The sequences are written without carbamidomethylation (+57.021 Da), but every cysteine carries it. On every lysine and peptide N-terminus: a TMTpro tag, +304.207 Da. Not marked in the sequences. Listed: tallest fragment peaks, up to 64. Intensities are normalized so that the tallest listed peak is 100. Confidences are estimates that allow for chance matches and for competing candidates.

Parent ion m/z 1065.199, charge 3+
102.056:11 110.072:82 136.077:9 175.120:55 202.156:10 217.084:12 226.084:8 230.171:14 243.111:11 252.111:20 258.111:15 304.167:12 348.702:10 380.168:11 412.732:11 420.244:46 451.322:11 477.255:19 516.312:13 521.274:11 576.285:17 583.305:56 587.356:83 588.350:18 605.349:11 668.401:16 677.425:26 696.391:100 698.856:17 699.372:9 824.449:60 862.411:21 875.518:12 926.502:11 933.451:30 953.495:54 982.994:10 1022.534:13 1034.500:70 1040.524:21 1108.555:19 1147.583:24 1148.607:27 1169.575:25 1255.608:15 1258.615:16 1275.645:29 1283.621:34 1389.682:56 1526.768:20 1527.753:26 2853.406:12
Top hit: DYIQESENIASLHNQITACDAVLER [firm, 99%]
Modified residues: only the fixed ones
Bond coverage: 19 of 24
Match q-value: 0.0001
Explained peaks:
102.056	imm(E)
110.072	imm(H)
136.077	imm(Y)
175.120	y1
217.084	int(ES)
243.111	int(NQ)
252.111	int(HN)
258.111	int(QE)
304.167	y2
380.168	int(HNQ)
420.244	b1
516.312	y4
583.305	b2
587.356	y5
668.401	a3
696.391	b3
824.449	b4
862.411	y7
933.451	y8
953.495	b5
1022.534	b6-H2O
1034.500	y9
1040.524	b6
1147.583	y10
1169.575	b7
1258.615	y11-NH3
1275.645	y11
1283.621	b8
1389.682	y12
1526.768	y13

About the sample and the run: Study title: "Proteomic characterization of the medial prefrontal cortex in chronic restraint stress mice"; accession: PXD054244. Taxonomy: Mus musculus. Sample details: material: medial prefrontal cortex. The proteins underwent trypsin digestion. Analysis was carried out on Orbitrap Fusion Lumos.